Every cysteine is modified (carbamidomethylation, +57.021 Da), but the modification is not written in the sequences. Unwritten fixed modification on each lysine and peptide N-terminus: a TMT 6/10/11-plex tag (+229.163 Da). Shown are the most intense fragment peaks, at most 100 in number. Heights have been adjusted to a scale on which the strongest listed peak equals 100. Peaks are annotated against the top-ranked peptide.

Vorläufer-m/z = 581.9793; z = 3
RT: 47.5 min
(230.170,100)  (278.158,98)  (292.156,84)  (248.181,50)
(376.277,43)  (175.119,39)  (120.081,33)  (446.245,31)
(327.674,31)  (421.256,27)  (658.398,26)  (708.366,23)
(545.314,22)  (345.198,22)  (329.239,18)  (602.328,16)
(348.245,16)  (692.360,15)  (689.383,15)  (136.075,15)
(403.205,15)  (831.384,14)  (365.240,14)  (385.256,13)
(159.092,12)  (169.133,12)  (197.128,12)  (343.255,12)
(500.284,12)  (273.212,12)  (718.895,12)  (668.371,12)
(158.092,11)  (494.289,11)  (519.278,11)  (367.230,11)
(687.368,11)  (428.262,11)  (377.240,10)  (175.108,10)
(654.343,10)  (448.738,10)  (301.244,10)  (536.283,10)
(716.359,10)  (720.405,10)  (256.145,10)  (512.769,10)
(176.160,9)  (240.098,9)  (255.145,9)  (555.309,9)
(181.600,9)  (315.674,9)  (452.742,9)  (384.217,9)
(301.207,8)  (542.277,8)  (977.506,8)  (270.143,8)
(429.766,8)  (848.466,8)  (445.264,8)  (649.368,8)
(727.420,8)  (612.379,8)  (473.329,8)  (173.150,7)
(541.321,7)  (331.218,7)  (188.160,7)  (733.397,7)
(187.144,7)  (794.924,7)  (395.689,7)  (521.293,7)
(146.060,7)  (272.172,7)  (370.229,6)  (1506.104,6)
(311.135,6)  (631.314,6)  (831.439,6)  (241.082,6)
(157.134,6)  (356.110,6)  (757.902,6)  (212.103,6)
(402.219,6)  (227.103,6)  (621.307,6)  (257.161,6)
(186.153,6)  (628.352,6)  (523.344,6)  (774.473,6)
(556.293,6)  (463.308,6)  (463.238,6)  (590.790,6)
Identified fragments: 175.119 y1, 421.256 y3, 536.283 y4, 649.368 y5, 720.405 y6, 848.466 y7, 977.506 y8, 345.198 b1, 446.245 b2, 292.156 b3++, 654.343 b4, 327.674 b4++, 384.217 b5++, 448.738 b6++, 512.769 b7++, 158.092 y1-NH3, 257.161 y2-NH3, 831.439 y7-NH3, 555.309 a3, 120.081 imm F, 230.170 whole tag
Candidates, best first:
1. DTHALEQALDFVR - near certain
Mods: only the fixed ones
Chemical formula: C74[13C]4H123N20[15N]O24
Monoisotopic mass: 1742.9154 Da
Explained intensity: 34%
Cleavages seen: 11 of 12
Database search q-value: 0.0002
Protein's organism: Rattus norvegicus
Precursor neutral mass: 1742.916 Da
Residues the ladder does not order: F11-V12

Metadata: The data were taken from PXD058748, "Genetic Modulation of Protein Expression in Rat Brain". The sample is from Rattus norvegicus. Experimental condition: material: whole brain. The digestion used trypsin. Spectra were acquired by HCD fragmentation; the instrument was Orbitrap Fusion.